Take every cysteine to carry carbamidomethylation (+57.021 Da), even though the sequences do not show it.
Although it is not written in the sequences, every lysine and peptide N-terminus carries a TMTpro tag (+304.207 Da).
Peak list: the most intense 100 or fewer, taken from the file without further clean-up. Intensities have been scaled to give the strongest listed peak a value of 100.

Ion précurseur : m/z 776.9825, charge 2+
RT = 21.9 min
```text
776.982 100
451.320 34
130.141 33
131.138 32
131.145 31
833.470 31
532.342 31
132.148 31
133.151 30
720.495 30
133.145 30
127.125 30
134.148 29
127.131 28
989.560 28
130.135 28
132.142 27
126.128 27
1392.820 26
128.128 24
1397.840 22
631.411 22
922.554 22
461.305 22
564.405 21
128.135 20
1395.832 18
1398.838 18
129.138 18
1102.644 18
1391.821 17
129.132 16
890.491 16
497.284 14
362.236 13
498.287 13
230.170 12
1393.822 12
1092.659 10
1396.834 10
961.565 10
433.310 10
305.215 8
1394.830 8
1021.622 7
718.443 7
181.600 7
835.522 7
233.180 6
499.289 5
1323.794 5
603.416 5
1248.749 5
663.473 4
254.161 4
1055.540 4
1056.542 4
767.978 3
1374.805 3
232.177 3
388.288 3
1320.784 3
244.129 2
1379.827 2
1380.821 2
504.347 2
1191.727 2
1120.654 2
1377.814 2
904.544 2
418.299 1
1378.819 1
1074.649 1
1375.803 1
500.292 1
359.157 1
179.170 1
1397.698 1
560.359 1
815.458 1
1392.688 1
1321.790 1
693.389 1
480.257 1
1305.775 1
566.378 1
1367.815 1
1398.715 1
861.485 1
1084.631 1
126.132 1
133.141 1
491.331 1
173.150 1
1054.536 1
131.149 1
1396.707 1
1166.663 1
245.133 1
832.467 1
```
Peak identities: 451.320 y1 +K | 564.405 y2 +I | 663.473 y3 +V | 720.495 y4 +G | 835.522 y5 +D | 922.554 y6 +S | 1021.622 y7 +V | 1092.659 y8 +A | 1191.727 y9 +V | 362.236 b1 +G | 461.305 b2 +V | 532.342 b3 +A | 631.411 b4 +V | 718.443 b5 +S | 833.470 b6 +D | 890.491 b7 +G | 989.560 b8 +V | 1102.644 b9 +I | 904.544 y6-H2O | 1074.649 y8-H2O | 815.458 b6-H2O | 1084.631 b9-H2O | 433.310 a2 | 504.347 a3 | 603.416 a4 | 961.565 a8 | 767.978 precursor-H2O^2 | 776.982 precursor^2 | 359.157 internal VSDG | 305.215 intact tag | 126.128 tag reporter | 126.132 tag reporter | 127.125 tag reporter | 127.131 tag reporter | 128.128 tag reporter | 128.135 tag reporter | 129.132 tag reporter | 129.138 tag reporter | 130.135 tag reporter | 130.141 tag reporter | 131.138 tag reporter | 131.145 tag reporter | 131.149 tag reporter | 132.142 tag reporter | 132.148 tag reporter | 133.141 tag reporter | 133.145 tag reporter | 133.151 tag reporter | 134.148 tag reporter
Ranking: {"GVAVSDGVIK": 0.99}
Molecular formula: C57[13C]14H123N13[15N]4O20
Cleavages seen: 9 of 9
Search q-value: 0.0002
Taxon: Mus musculus
Peptide ends: one end was not made by the enzyme

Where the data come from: Sample from Mus musculus. Sample details: multiplex: pooled TMTpro-16plex channels of mixed experimental conditions. The protease here was trypsin. Fragment spectra were generated by HCD and measured on Orbitrap Eclipse.